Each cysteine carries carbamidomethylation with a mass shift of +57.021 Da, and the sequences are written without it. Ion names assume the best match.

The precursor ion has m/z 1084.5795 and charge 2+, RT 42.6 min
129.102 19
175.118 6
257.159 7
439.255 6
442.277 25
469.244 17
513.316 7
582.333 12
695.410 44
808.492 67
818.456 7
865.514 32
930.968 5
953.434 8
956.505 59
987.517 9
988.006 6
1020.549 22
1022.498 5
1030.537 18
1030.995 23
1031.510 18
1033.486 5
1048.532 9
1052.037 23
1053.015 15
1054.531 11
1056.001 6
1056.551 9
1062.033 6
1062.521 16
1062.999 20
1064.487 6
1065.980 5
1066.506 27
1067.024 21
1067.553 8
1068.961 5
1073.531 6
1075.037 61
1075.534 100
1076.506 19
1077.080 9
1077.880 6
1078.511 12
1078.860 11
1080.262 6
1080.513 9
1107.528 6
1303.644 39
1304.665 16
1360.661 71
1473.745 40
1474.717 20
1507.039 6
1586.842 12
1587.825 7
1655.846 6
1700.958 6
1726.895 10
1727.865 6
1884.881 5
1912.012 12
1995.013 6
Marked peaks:
175.118: y1
442.277: y4
513.316: y5
818.456: y8
1107.528: y10
1303.644: y12
1360.661: y13
1473.745: y14
1586.842: y15
1912.012: y18
956.505: y18 2+
1020.549: y19 2+
257.159: b3
469.244: b5
582.333: b6
695.410: b7
808.492: b8
865.514: b9
1655.846: b16
1726.895: b17
439.255: PDLI internal
Best hit: GAKPDLILGPVCEYAAAPVAR (high, 99%)
Mods: only the fixed ones | Error: -0.7 ppm | Matched intensity: 45% | Precursor neutral mass: 2167.144 Da

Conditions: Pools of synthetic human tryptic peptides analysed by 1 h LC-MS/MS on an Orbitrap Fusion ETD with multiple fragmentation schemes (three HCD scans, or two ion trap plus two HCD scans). Sample conditions: run type: standard. For these spectra the fragmentation method was HCD. Sample: chemically synthesised peptides.